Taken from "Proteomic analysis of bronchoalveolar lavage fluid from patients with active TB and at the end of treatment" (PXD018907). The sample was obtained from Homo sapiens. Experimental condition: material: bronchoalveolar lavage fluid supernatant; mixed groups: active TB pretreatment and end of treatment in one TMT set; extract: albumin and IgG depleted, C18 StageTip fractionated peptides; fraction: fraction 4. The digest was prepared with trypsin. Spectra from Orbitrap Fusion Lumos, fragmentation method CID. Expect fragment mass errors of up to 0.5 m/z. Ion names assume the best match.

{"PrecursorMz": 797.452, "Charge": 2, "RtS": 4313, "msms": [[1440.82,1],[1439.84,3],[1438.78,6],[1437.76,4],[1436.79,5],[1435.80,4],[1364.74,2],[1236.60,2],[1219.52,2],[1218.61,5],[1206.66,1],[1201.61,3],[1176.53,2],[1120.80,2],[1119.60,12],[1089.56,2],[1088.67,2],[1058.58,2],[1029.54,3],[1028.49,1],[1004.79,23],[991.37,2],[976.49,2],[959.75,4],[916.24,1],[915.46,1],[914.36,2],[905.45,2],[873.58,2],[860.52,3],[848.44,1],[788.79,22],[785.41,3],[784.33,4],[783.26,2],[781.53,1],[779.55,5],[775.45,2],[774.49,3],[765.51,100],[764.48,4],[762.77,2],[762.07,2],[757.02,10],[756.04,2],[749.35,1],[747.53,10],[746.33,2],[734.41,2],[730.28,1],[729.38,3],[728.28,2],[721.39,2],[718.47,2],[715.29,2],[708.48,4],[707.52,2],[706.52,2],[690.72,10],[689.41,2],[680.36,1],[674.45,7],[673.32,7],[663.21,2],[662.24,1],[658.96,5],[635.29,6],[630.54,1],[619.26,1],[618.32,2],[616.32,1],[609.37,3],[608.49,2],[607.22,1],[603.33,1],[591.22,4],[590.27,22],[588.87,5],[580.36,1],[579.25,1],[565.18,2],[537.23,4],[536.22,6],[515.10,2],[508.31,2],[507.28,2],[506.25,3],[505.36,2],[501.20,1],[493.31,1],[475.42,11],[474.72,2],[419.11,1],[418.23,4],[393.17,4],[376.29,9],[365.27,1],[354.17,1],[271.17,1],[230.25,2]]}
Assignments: 1004.79 -> y7 or b8; 590.27 -> b4 or y3; 788.79 -> prec-H2O++; 1119.60 -> b9 or y8; 475.42 -> y2 or b3; 376.29 -> y1; 1218.61 -> b10; 764.48 -> a6; 774.49 -> b6-H2O; 1201.61 -> b10-NH3; 905.45 -> b7; 1219.52 -> b10 isotope
Possible sequences: {"(+229.16)-SASN(+0.98)MAIVDVK(+229.16)": "medium"}
Measured neutral mass: 1592.889 Da